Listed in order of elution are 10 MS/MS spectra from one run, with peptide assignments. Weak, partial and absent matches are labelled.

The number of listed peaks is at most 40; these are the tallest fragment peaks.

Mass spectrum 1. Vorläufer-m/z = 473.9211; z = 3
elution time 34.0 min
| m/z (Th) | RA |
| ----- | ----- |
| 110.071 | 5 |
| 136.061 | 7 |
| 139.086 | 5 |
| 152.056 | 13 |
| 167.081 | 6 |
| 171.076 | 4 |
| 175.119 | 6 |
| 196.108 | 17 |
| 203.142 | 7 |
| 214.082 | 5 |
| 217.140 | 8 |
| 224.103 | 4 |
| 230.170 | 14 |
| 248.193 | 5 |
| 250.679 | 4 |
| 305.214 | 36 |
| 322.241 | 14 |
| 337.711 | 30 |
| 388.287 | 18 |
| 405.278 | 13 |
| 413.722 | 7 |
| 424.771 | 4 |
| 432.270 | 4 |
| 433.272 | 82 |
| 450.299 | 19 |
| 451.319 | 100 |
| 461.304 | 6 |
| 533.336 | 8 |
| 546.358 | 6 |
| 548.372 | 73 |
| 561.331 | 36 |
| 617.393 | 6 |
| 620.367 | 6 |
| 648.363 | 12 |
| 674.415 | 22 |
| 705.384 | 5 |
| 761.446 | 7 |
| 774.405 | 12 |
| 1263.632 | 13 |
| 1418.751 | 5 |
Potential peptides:
  (tmtpro)-QQSGS(ph)PK(tmtpro) | confident
Error: -0.1 ppm | Intensity explained: 69% | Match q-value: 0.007
Labelled peaks: 305.214 (cleaved tag), 337.711 (y_4-H3PO4++), 405.278 (a_1+), 433.272 (b_1+), 451.319 (y_1+), 533.336 (a_2+), 548.372 (y_2+), 561.331 (b_2+), 617.393 (y_3-H3PO4+), 620.367 (a_3+), 648.363 (b_3+), 674.415 (y_4-H3PO4+), 705.384 (b_4+), 761.446 (y_5-H3PO4+), 774.405 (b_5-H3PO4+)

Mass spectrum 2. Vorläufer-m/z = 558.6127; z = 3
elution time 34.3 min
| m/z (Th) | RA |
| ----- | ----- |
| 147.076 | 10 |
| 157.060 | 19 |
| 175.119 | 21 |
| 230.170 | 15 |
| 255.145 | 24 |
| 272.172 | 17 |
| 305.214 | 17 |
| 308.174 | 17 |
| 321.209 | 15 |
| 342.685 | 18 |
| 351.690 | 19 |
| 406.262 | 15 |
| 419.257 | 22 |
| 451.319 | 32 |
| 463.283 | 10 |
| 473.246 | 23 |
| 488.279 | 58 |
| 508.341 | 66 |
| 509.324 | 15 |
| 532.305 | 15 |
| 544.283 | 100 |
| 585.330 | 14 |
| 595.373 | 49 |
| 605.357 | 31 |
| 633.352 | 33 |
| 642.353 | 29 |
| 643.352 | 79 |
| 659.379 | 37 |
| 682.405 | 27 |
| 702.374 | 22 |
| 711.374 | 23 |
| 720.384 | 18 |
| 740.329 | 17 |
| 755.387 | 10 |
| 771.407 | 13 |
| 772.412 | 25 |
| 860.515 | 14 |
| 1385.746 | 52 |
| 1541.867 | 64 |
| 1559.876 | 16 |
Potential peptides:
  (tmtpro)-TGS(ph)TSSSSSGK(tmtpro) | leaning
  (tmtpro)-TGST(ph)SSSSSGK(tmtpro) | doubtful
  (tmtpro)-TGSTS(ph)SSSSGK(tmtpro) | doubtful
Labelled peaks for the leading candidate: 305.214 (cleaved tag), 406.262 (b_1+), 451.319 (y_1+), 463.283 (b_2+), 508.341 (y_2+), 532.305 (b_3-H3PO4+), 595.373 (y_3+), 633.352 (b_4-H3PO4+), 682.405 (y_4+), 720.384 (b_5-H3PO4+)

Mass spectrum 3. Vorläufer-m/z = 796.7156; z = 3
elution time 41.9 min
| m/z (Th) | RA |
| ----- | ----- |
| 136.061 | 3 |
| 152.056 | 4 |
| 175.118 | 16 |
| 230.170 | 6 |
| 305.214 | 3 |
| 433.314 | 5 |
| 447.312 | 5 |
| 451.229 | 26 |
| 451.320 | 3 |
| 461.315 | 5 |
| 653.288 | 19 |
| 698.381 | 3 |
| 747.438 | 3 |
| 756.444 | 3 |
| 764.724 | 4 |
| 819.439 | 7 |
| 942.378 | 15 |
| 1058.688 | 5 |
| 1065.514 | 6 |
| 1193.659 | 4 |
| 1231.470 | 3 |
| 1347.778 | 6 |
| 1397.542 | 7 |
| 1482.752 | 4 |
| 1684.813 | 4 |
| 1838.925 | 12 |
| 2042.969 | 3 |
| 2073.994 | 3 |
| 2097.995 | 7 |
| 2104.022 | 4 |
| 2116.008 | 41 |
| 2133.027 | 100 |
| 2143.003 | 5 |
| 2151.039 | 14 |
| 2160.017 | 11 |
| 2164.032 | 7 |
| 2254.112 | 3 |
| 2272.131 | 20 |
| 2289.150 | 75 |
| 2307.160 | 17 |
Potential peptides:
  (tmtpro)-RK(tmtpro)PS(ph)SSDSSDSDFER | leaning
  (tmtpro)-RK(tmtpro)PSSS(ph)DSSDSDFER | doubtful
  (tmtpro)-RK(tmtpro)PSS(ph)SDSSDSDFER | doubtful
Labelled peaks for the leading candidate: 175.118 (y_1+), 305.214 (cleaved tag), 447.312 (b_2++), 451.229 (y_3+), 461.315 (b_1+), 653.288 (y_5+), 819.439 (b_10-H3PO4++), 942.378 (y_8+), 1231.470 (y_11+), 1397.542 (y_13-H3PO4+)

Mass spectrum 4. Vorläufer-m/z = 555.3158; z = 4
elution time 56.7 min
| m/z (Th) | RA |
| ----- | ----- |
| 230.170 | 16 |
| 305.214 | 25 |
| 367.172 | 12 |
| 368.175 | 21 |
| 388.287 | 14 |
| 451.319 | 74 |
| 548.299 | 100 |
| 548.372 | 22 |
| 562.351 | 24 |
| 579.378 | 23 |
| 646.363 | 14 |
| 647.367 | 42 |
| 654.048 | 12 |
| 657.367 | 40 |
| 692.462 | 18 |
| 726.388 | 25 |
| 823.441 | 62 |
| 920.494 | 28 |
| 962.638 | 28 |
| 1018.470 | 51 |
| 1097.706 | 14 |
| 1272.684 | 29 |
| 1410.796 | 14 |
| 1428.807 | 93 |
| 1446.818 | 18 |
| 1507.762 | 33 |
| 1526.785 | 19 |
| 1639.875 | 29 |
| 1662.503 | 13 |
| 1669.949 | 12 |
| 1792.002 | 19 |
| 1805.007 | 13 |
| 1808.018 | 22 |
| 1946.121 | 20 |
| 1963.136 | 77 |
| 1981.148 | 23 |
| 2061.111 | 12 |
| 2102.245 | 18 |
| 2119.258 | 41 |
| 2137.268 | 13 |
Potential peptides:
  (tmtpro)-RK(tmtpro)S(ph)YTSDLQK(tmtpro) | doubtful
  (tmtpro)-RK(tmtpro)SYT(ph)SDLQK(tmtpro) | doubtful
  (tmtpro)-RK(tmtpro)SYTS(ph)DLQK(tmtpro) | doubtful
Labelled peaks for the leading candidate: 305.214 (cleaved tag), 451.319 (y_1+), 562.351 (y_2-NH3+), 579.378 (y_2+), 692.462 (y_3+), 962.638 (b_3-H3PO4+), 1428.807 (b_7-H3PO4+), 1526.785 (b_7+), 1639.875 (b_8+), 1669.949 (b_9-H3PO4+)

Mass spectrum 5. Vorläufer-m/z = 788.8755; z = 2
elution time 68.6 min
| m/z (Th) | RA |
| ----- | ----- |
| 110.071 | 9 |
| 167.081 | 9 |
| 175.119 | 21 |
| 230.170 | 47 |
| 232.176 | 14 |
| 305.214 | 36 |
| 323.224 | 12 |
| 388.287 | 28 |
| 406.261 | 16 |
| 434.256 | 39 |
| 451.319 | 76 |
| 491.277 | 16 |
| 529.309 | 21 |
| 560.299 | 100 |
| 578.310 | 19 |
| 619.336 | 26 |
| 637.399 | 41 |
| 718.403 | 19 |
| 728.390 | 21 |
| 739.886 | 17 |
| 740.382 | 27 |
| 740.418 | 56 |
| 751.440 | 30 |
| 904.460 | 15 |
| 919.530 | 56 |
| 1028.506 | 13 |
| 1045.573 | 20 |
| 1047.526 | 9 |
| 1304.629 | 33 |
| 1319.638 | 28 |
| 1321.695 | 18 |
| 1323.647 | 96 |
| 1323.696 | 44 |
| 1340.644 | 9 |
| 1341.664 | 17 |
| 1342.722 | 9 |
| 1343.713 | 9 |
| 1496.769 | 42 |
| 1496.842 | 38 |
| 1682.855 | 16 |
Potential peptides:
  (tmtpro)-SNS(ph)FNNPLGSR | tentative
  (tmtpro)-S(ph)NSFNNPLGSR | tentative
Labelled peaks for the leading candidate: 175.119 (y_1+), 305.214 (cleaved tag), 529.309 (y_5+), 739.886 (parent-H3PO4++), 740.382 (y_7-NH3+), 904.460 (y_8+), 1047.526 (b_7-H3PO4+)

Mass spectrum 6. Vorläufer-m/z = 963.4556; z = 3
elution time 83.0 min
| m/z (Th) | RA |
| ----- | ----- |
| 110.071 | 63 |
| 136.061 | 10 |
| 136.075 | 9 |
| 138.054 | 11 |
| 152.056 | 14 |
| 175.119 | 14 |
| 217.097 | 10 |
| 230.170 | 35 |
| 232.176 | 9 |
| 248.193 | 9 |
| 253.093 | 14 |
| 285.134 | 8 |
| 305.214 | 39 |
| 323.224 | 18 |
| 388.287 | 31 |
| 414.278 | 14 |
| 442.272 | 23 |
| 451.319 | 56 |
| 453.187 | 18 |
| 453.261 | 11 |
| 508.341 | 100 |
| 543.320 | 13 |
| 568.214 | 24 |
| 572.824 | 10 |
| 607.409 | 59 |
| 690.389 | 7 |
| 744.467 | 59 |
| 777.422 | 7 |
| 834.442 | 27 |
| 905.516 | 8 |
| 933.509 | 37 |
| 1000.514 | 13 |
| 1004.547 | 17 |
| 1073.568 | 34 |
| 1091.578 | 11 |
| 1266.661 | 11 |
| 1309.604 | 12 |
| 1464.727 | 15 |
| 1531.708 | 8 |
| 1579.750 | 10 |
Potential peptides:
  (tmtpro)-HTFSGVASVES(ph)S(ph)SGEAFHVGK(tmtpro) | doubtful
  (tmtpro)-HTFSGVASVESS(ph)S(ph)GEAFHVGK(tmtpro) | doubtful
  (tmtpro)-HTFSGVASVES(ph)SS(ph)GEAFHVGK(tmtpro) | doubtful
Labelled peaks for the leading candidate: 110.071 (immonium H), 285.134 (int(FH)), 305.214 (cleaved tag), 414.278 (a_1+), 442.272 (b_1+), 451.319 (y_1+), 508.341 (y_2+), 543.320 (b_2+), 607.409 (y_3+), 690.389 (b_3+), 744.467 (y_4+), 777.422 (b_4+), 834.442 (b_5+), 905.516 (a_6+), 933.509 (b_6+), 1004.547 (b_7+), 1073.568 (b_8-H2O+), 1091.578 (b_8+)

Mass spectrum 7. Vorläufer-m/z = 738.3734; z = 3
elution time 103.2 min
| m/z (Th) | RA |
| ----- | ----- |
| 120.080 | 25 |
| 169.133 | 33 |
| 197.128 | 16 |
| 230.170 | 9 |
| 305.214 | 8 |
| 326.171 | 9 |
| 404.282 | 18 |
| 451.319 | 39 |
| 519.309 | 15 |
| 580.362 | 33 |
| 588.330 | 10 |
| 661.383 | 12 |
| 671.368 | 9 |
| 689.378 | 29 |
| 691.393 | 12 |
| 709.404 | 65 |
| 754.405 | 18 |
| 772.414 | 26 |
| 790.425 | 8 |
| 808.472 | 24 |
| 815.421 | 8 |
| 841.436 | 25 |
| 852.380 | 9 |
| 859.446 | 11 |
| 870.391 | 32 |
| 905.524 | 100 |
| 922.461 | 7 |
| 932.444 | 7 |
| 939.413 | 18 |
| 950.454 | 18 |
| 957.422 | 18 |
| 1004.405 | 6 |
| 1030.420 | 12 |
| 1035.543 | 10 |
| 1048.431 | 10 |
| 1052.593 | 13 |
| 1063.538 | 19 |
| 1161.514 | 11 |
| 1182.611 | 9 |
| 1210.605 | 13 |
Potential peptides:
  (tmtpro)-VDS(ph)TTC(cam)LFPVEEK(tmtpro) | fairly confident
  (tmtpro)-VDST(ph)TC(cam)LFPVEEK(tmtpro) | doubtful
Error: -0.0 ppm | Intensity explained: 74% | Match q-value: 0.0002
Labelled peaks for the leading candidate: 120.080 (immonium F), 169.133 (int(PV-CO)), 197.128 (int(PV)), 305.214 (cleaved tag), 326.171 (int(PVE)), 404.282 (b_1+), 451.319 (y_1+), 519.309 (b_2+), 580.362 (y_2+), 588.330 (b_3-H3PO4+), 689.378 (b_4-H3PO4+), 691.393 (y_3-H2O+), 709.404 (y_3+), 790.425 (b_5-H3PO4+), 808.472 (y_4+), 870.391 (b_5-H2O+), 905.524 (y_5+), 950.454 (b_6-H3PO4+), 1030.420 (b_6-H2O+), 1048.431 (b_6+), 1052.593 (y_6+), 1063.538 (b_7-H3PO4+), 1161.514 (b_7+), 1210.605 (b_8-H3PO4+)

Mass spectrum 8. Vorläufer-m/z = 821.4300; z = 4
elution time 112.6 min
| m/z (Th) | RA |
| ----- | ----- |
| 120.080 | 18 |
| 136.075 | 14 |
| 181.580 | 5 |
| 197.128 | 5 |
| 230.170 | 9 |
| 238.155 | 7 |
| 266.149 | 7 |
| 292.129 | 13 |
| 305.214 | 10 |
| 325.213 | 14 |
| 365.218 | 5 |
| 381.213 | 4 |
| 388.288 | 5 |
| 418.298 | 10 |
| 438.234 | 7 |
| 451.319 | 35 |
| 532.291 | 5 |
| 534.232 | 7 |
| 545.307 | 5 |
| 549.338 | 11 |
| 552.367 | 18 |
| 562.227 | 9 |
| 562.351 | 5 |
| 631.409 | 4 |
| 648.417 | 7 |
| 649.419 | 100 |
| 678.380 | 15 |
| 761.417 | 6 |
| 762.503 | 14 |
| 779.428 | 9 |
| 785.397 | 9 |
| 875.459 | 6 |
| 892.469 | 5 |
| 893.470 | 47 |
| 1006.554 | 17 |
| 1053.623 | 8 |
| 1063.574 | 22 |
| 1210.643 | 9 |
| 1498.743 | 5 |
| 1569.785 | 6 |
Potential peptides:
  (tmtpro)-LMETNIGFSSNAPTS(ph)PVVYQLPTK(tmtpro) | fairly confident
  (tmtpro)-LMETNIGFSSNAPT(ph)SPVVYQLPTK(tmtpro) | doubtful
Error: +0.1 ppm | Intensity explained: 82%
Labelled peaks for the leading candidate: 120.080 (immonium F), 136.075 (immonium Y), 197.128 (int(PV)), 292.129 (int(YQ)), 305.214 (cleaved tag), 325.213 (y_3++), 418.298 (b_1+), 451.319 (y_1+), 549.338 (b_2+), 552.367 (y_2+), 562.227 (int(PTS(ph)PV)), 631.409 (y_3-H2O+), 649.419 (y_3+), 678.380 (b_3+), 761.417 (b_4-H2O+), 762.503 (y_4+), 779.428 (b_4+), 875.459 (b_5-H2O+), 893.470 (b_5+), 1006.554 (b_6+), 1053.623 (y_6+), 1063.574 (b_7+), 1210.643 (b_8+), 1498.743 (b_11+), 1569.785 (b_12+)

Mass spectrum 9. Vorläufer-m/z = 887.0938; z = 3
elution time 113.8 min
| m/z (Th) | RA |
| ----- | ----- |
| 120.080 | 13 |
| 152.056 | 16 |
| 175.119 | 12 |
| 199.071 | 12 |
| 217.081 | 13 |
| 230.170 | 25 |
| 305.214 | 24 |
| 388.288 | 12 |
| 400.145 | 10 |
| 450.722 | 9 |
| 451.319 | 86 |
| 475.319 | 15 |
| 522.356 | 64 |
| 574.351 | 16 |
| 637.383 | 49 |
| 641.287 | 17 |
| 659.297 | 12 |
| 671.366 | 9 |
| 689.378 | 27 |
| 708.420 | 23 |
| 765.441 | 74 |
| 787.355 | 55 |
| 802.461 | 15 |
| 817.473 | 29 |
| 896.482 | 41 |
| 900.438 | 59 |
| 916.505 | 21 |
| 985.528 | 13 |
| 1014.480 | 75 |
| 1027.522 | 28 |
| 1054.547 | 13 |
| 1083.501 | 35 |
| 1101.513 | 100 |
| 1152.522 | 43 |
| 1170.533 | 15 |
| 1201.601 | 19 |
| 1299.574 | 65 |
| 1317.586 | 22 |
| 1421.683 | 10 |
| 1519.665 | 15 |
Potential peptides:
  (tmtpro)-SS(ph)LDLNSSEMAIMMGADAK(tmtpro) | leaning
  (tmtpro)-S(ph)SLDLNSSEMAIMMGADAK(tmtpro) | doubtful
Labelled peaks for the leading candidate: 199.071 (int(SE-H2O)), 217.081 (int(SE)), 305.214 (cleaved tag), 451.319 (y_1+), 522.356 (y_2+), 574.351 (b_3-H3PO4+), 637.383 (y_3+), 689.378 (b_4-H3PO4+), 708.420 (y_4+), 765.441 (y_5+), 787.355 (b_4+), 802.461 (b_5-H3PO4+), 896.482 (y_6+), 900.438 (b_5+), 916.505 (b_6-H3PO4+), 1014.480 (b_6+), 1027.522 (y_7+), 1083.501 (b_7-H2O+), 1101.513 (b_7+), 1170.533 (b_8-H2O+), 1299.574 (b_9-H2O+), 1317.586 (b_9+), 1421.683 (b_11-H3PO4+), 1519.665 (b_11+)

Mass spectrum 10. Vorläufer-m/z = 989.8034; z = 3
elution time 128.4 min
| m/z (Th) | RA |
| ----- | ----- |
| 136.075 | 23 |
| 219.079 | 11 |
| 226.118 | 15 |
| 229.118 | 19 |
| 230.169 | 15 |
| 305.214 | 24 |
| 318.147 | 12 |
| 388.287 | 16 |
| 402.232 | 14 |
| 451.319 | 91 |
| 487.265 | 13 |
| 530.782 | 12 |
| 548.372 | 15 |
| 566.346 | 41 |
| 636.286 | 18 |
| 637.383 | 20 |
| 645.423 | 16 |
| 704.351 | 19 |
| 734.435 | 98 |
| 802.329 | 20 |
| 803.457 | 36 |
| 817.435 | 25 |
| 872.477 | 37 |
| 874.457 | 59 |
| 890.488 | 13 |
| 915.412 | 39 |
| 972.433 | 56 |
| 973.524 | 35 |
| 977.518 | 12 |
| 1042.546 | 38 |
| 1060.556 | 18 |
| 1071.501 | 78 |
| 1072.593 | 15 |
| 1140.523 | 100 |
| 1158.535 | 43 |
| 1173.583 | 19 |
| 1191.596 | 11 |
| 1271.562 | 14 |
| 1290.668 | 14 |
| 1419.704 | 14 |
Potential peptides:
  (tmtpro)-SES(ph)GGLGVSMVEYVLSSS(ph)PADK(tmtpro) | tentative
  (tmtpro)-S(ph)ESGGLGVSMVEYVLSSS(ph)PADK(tmtpro) | tentative
Labelled peaks for the leading candidate: 136.075 (immonium Y), 219.079 (int(SM)), 229.118 (int(VE)), 305.214 (cleaved tag), 318.147 (int(VSM)), 402.232 (y_5-H3PO4++), 451.319 (y_1+), 566.346 (y_2+), 637.383 (y_3+), 704.351 (b_5-H3PO4+), 734.435 (y_4+), 802.329 (b_5+), 803.457 (y_5-H3PO4+), 817.435 (b_6-H3PO4+), 874.457 (b_7-H3PO4+), 890.488 (y_6-H3PO4+), 915.412 (b_6+), 972.433 (b_7+), 973.524 (b_8-H3PO4+), 977.518 (y_7-H3PO4+), 1060.556 (b_9-H3PO4+), 1071.501 (b_8+), 1140.523 (b_9-H2O+), 1158.535 (b_9+), 1191.596 (b_10-H3PO4+), 1271.562 (b_10-H2O+), 1290.668 (b_11-H3PO4+), 1419.704 (b_12-H3PO4+)

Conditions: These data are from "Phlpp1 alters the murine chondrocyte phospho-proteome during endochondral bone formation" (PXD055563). Organism of origin: Mus musculus. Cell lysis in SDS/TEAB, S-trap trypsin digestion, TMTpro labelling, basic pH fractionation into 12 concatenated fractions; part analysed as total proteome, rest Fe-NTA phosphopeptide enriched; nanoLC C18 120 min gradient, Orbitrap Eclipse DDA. Sample conditions: material: chondrocytes; extract: phosphopeptide enriched (Fe-NTA); fraction: 08. Proteins were subjected to digestion with trypsin.